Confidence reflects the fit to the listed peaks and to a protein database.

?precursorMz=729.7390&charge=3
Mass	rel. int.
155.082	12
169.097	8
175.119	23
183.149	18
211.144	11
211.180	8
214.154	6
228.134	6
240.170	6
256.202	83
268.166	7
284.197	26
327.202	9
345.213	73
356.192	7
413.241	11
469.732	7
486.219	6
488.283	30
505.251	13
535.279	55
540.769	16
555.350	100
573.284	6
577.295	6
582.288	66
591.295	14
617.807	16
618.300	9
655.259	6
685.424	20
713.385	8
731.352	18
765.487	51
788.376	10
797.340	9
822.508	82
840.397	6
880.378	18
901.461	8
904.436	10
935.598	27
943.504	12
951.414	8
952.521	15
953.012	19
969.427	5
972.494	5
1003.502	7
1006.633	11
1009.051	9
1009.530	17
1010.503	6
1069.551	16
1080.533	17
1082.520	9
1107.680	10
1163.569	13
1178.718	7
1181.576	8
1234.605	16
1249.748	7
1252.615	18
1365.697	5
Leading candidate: (cam)-IIETADHTAATAIGPIPLPTK - 0.65
Observed mass: 2186.195 Da
Peak annotations: internal GP = 155.082; internal PI-CO = 183.149; internal PI = 211.144; a2 = 256.202; internal IGP = 268.166; b2 = 284.197; y3-H2O = 327.202; y3 = 345.213; b3 = 413.241; b8²⁺ = 469.732; b9²⁺ = 505.251; b10²⁺ = 540.769; y5 = 555.350; b11-H2O²⁺ = 582.288; b11²⁺ = 591.295; b12-H2O²⁺ = 617.807; y7 = 765.487; y8 = 822.508; y9 = 935.598; y19-H2O²⁺ = 943.504; y10 = 1006.633; y20²⁺ = 1009.051; b10 = 1080.533; y11 = 1107.680; b11-H2O = 1163.569; y12 = 1178.718; b11 = 1181.576; b12-H2O = 1234.605; y13 = 1249.748; b12 = 1252.615; b13 = 1365.697

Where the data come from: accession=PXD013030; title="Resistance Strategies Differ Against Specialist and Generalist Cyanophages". Sample conditions: organism: Synechococcus; treatment: cyanophage infection. Enzyme used for proteolysis: trypsin. The measurements used Q Exactive as the mass spectrometer and HCD for fragmentation.